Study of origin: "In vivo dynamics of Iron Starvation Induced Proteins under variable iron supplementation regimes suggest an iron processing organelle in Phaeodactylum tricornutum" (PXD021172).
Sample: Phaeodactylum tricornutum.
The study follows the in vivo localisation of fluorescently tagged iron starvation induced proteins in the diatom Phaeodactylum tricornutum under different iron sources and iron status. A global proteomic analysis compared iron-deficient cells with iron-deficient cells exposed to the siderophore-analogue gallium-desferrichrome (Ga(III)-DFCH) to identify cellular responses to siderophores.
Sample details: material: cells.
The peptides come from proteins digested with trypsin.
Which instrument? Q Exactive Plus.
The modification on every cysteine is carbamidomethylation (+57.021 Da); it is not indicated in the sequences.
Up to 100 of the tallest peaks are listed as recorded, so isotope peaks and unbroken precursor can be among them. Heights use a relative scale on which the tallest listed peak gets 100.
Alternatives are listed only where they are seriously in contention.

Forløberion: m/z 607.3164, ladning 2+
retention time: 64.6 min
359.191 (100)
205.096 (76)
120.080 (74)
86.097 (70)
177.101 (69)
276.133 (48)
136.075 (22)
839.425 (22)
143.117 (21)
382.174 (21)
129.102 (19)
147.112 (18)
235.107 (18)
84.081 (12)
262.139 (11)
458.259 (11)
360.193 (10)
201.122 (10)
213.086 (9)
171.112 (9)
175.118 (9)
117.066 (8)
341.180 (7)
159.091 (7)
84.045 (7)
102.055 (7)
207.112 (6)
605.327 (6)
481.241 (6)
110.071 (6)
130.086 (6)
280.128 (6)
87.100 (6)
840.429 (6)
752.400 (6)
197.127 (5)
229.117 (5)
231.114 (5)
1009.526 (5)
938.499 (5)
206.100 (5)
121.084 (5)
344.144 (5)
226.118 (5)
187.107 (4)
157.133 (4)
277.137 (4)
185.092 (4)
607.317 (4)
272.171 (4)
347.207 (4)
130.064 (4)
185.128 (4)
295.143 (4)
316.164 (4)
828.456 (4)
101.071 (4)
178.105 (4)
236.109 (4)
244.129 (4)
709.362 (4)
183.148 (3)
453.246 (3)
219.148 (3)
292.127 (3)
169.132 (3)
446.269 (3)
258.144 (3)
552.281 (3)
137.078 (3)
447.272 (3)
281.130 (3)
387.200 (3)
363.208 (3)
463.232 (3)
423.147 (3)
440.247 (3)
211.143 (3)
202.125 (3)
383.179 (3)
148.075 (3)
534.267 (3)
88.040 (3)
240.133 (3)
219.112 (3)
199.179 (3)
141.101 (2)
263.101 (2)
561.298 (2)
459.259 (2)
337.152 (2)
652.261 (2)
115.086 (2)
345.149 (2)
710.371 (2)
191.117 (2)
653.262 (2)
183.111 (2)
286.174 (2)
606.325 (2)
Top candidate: GFAVSFFVPDK 99%
Modified residues: none; Molecular formula: C60H84N12O15; Theoretical neutral mass: 1212.6179 Da; Organism: Phaeodactylum tricornutum; Precursor neutral mass: 1212.618 Da; Order not shown by the fragments: G1-F2
Identified fragments:
imm(K-NH3): 84.081
imm(D): 88.040
imm(F): 120.080
imm(F) M+1: 121.084
y1-H2O: 129.102
y1-NH3: 130.086
internal AV-CO: 143.117
y1: 147.112
internal VP-CO: 169.132
internal AV: 171.112
a2: 177.101
a2 M+1: 178.105
internal PD-CO: 185.092
internal VS: 187.107
internal FA-CO: 191.117
internal VP: 197.127
b2: 205.096
b2 M+1: 206.100
internal SF-CO: 207.112
internal PD: 213.086
internal FA: 219.112
internal SF: 235.107
internal SF M+1: 236.109
internal AVS-H2O: 240.133
y2-H2O: 244.129
internal AVS: 258.144
y2: 262.139
b3: 276.133
b3 M+1: 277.137
internal FF: 295.143
y3-H2O: 341.180
y3: 359.191
y3 M+1: 360.193
internal SFF: 382.174
internal SFF M+1: 383.179
y4-H2O: 440.247
y4: 458.259
y4 M+1: 459.259
internal VSFF: 481.241
y5: 605.327
precursor++: 607.317
y6: 752.400
y7: 839.425
y7 M+1: 840.429
y8: 938.499
y9: 1009.526